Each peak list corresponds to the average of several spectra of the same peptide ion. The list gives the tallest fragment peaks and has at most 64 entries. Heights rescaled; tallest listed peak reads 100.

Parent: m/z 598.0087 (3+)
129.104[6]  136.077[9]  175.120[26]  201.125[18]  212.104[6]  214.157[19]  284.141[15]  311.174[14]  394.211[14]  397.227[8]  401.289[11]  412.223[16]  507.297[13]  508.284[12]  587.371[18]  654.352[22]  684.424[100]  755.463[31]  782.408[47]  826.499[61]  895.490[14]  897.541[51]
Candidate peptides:
1. [Carbamidomethyl]-GPVTLEQLAAAPWILR (99%)
Chemical formula: C83H134N22O22; Monoisotopic mass: 1791.0043 Da; Intensity explained: 91%; Bond coverage: 12 of 15; Order not fixed by the main ion series: G1-P2, L5-E6
Peak assignments:
ion	m/z
y1	175.120
y3	401.289
y4	587.371
y5	684.424
y6	755.463
y7	826.499
y8	897.541
b2	212.104
b3	311.174
b4	412.223
b6	654.352
b7	782.408
b8	895.490
b4-H2O	394.211
b5-H2O	507.297
VT internal	201.125
PW internal	284.141
PWI internal	397.227

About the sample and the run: The sample was taken from Escherichia coli. Fragmentation was carried out by HCD.